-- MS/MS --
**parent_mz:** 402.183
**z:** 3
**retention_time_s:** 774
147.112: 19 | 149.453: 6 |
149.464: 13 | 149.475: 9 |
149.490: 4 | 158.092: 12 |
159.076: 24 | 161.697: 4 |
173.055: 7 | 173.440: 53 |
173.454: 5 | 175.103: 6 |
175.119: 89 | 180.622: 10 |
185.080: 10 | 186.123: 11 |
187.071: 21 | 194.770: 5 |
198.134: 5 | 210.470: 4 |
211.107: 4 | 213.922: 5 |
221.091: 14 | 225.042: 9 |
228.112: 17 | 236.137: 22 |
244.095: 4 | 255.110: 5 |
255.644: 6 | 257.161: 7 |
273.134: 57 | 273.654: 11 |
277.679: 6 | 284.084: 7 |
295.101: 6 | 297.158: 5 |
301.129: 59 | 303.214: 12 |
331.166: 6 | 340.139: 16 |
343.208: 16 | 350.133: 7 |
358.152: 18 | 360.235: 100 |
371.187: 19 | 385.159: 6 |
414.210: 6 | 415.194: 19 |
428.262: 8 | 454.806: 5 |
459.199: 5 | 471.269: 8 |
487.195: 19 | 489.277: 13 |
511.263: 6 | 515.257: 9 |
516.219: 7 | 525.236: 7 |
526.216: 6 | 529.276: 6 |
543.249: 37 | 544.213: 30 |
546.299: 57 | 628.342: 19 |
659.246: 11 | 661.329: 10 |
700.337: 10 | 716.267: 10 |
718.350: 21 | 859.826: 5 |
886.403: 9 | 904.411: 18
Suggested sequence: HYGEGDGEGKR
Confidence in the match: near certain
Mods: none
Molecular formula: C49H73N17O19
Bond coverage: 9 of 10
Species: Clostridioides difficile
Precursor neutral mass: 1203.527 Da
Residues the ladder does not order: H1-Y2
Fragment assignments: 175.119 [y1 +R] | 303.214 [y2 +K] | 360.235 [y3 +G] | 180.622 [y3(2+)] | 489.277 [y4 +E] | 546.299 [y5 +G] | 273.654 [y5(2+)] | 661.329 [y6 +D] | 331.166 [y6(2+)] | 718.350 [y7 +G] | 904.411 [y9 +GE] | 301.129 [b2 +HY] | 358.152 [b3 +G] | 487.195 [b4 +E] | 544.213 [b5 +G] | 659.246 [b6 +D] | 716.267 [b7 +G] | 158.092 [y1-NH3] | 343.208 [y3-NH3] | 471.269 [y4-H2O] | 236.137 [y4-H2O(2+)] | 529.276 [y5-NH3] | 700.337 [y7-H2O] | 415.194 [y8-H2O(2+)] | 886.403 [y9-H2O] | 525.236 [y10-H2O(2+)] | 340.139 [b3-H2O] | 273.134 [a2] | 459.199 [a4] | 516.219 [a5] | 159.076 [internal GE-CO] | 173.055 [internal GD] | 186.123 [internal GK] | 187.071 [internal GE] | 221.091 [internal YG] | 244.095 [internal GEG] | 350.133 [internal YGE]

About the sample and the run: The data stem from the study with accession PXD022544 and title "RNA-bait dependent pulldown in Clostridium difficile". Sample source (organism): Clostridioides difficile 630. Enzyme: trypsin. Note that the data were acquired on Orbitrap Fusion with HCD fragmentation.